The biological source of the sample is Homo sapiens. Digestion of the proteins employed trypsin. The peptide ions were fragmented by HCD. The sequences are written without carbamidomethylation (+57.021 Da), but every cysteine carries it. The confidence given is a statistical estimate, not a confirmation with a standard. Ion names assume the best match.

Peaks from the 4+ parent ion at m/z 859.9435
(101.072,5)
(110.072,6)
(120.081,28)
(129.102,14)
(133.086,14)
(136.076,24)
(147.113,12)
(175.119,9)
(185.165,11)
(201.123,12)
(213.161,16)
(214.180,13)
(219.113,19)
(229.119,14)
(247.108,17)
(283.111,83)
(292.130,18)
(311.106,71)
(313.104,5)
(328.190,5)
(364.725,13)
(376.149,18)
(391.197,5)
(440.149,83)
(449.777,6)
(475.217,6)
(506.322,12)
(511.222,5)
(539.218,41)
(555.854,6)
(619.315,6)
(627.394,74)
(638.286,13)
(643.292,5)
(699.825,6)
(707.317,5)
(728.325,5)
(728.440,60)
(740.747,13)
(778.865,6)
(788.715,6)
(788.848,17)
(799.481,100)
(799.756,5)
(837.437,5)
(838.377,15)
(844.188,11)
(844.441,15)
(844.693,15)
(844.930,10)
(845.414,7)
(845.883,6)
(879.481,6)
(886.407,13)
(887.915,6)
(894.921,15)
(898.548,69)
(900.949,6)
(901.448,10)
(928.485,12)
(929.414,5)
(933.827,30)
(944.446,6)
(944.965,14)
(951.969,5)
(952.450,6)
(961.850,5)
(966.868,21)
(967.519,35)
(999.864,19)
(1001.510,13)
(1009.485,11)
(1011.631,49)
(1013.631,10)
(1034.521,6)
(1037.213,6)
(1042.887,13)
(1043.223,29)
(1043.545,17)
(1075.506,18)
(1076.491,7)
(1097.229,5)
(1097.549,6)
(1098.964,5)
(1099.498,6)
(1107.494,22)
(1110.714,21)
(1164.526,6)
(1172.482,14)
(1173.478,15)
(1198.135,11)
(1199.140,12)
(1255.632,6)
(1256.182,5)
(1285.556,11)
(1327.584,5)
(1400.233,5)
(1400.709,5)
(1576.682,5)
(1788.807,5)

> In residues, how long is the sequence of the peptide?
29 amino acid residues.

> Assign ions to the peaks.
Q immonium (101.07), F immonium (120.08), y1-H2O (129.10), Y immonium (136.08), y1 (147.11), int(IV-CO) (185.17), int(EV-CO) (201.12), int(IV) (213.16), int(EV) (229.12), b2-CH4SO (247.11), a2 (283.11), int(YQ) (292.13), b2 (311.11), y6^2 (364.73), b3-CH4SO (376.15), int(VYQ) (391.20), b3 (440.15), y8^2 (449.78), b4-CH4SO (475.22), y9^2 (506.32), a4 (511.22), b4 (539.22), y10^2 (555.85), y5 (627.39), b5 (638.29), y6 (728.44), y7 (799.48), y23^3 (879.48), b15-NH3^2 (886.41), b15^2 (894.92), y8 (898.55), b7 (929.41), y24^3 (933.83), y26^3 (999.86), y9 (1011.63), y27^3 (1042.89), y27^3+i (1043.22), y28^3 (1097.23), b28^3 (1097.55), b18-NH3^2 (1098.96), b9 (1099.50), b18^2 (1107.49), y10 (1110.71), y21^2 (1198.14), y24^2 (1400.23), b15 (1788.81)

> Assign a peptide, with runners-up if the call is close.
* M(ox)YEVVYQIGTETRSDFYDIVLVATPLNRK (99%)

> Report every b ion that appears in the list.
b2, b3, b4, b5, b7, b9, b15, b18 and b28.